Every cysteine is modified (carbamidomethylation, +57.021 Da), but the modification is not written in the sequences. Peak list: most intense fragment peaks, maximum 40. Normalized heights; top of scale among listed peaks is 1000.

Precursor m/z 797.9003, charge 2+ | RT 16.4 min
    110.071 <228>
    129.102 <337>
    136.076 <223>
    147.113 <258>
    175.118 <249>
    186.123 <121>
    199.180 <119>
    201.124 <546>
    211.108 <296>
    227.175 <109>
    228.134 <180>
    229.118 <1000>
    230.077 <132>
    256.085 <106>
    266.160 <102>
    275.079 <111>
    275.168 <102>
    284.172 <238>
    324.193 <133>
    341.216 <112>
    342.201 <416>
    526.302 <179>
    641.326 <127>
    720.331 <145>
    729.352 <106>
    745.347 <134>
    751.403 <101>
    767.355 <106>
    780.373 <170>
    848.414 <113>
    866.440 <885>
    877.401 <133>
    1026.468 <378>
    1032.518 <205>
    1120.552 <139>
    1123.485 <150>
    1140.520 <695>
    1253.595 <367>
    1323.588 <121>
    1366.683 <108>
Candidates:
#1 EVIINCPQDIEHK [confident]
Elemental formula: C68H111N19O23S
Explained intensity: 77%
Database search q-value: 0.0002
Protein: Transcriptional regulator, LuxR family (VC_A0952, Q9KKZ8)
Location: 85-97
Measured neutral mass: 1593.786 Da
Order not fixed by the main ion series: E1-V2, P7-Q8, I10-E11
Assignments: 147.113 -> y1, 284.172 -> y2, 526.302 -> y4, 641.326 -> y5, 866.440 -> y7, 1026.468 -> y8, 1140.520 -> y9, 1253.595 -> y10, 1366.683 -> y11, 229.118 -> b2, 342.201 -> b3, 729.352 -> b6, 129.102 -> y1-H2O, 266.160 -> y2-H2O, 1123.485 -> y9-NH3, 211.108 -> b2-H2O, 324.193 -> b3-H2O, 201.124 -> a2, 199.180 -> internal-II-CO, 227.175 -> internal-II, 228.134 -> internal-IN, 275.079 -> internal-NC, 341.216 -> internal-IIN, 720.331 -> internal-PQDIEH, 110.071 -> imm H

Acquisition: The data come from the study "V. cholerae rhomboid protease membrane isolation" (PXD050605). The sample analysed here came from Vibrio cholerae O1 biovar El Tor str. N16961. The sample: strain: N16961; material: membrane fraction; fraction: gel band 10. For digestion, trypsin was used. Instrument = Orbitrap Fusion Lumos.